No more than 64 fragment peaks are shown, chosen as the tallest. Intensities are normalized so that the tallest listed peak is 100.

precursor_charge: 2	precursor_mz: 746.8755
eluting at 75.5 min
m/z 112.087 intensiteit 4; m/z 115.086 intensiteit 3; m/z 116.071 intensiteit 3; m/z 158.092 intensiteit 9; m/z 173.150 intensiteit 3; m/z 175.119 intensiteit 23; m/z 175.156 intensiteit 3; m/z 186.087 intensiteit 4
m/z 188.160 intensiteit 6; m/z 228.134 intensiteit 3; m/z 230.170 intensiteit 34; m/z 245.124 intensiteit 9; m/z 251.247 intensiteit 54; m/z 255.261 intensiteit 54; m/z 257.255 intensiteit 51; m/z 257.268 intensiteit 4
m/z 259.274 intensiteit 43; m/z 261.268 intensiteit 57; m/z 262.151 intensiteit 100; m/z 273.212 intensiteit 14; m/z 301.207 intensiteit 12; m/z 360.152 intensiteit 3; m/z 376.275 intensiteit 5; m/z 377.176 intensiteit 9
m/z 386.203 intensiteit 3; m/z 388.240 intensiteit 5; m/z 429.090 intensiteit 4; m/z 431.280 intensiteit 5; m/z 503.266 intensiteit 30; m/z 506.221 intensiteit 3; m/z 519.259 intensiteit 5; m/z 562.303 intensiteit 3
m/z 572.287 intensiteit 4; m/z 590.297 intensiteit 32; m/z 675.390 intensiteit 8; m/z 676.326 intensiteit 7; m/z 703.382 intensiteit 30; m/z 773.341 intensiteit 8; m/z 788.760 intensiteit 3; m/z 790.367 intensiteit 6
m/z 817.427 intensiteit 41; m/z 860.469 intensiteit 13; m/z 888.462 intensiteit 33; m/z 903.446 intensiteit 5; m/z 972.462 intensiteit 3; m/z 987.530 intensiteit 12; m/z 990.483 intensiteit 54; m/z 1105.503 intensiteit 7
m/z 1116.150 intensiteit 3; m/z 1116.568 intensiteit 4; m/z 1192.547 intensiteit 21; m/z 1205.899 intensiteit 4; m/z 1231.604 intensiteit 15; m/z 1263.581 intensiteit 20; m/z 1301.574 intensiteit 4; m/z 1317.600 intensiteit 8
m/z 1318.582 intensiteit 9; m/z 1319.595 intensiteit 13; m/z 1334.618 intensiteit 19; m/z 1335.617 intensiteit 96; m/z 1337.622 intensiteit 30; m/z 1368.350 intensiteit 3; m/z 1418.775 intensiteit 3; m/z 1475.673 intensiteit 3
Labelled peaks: {"175.12": "y1 +R", "262.15": "y2 +S", "377.18": "y3 +D", "506.22": "y4 +E", "676.33": "y6 +AV", "790.37": "y7 +N", "903.45": "y8 +I", "990.48": "y9 +S", "1105.50": "y10 +D", "1192.55": "y11 +S", "301.21": "b1 +[+229.1629]-A", "388.24": "b2 +S", "503.27": "b3 +D", "590.30": "b4 +S", "703.38": "b5 +I", "817.43": "b6 +N", "888.46": "b7 +A", "987.53": "b8 +V", "1116.57": "b9 +E", "1231.60": "b10 +D", "158.09": "y1-17", "245.12": "y2-17", "360.15": "y3-17", "773.34": "y7-17", "572.29": "b4-18", "273.21": "a1", "562.30": "a4", "675.39": "a5", "860.47": "a7", "186.09": "int(NA)", "228.13": "int(IN)", "386.20": "int(SINA)", "112.09": "R-17 immonium", "230.17": "tag ion"}
Ranked matches:
- [+229.1629]-ASDSINAVEDSR (secure, 99%)
Modified residues: a TMT 6/10/11-plex tag on the N-terminus
Calculated mass: 1491.7368 Da
Precursor mass error: -0.2 ppm
Share of listed intensity explained: 52%
Backbone bonds with an ion: 11 of 11
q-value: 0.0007
Species: Mytilus galloprovincialis
Measured neutral mass: 1491.736 Da
Residues whose order the peaks leave open: none

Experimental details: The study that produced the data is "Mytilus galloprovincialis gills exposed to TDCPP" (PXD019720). The sample is from Mytilus galloprovincialis. Experimental condition: run type: fraction series; material: gills; mixed conditions: control, solvent control (acetone) and TDCPP 10 µg/L at 7 and 28 days; extract: high pH reversed-phase peptide fraction; fraction: fraction 1. Proteolytic enzyme: trypsin. The mass spectrometer used for acquisition was LTQ Orbitrap Elite.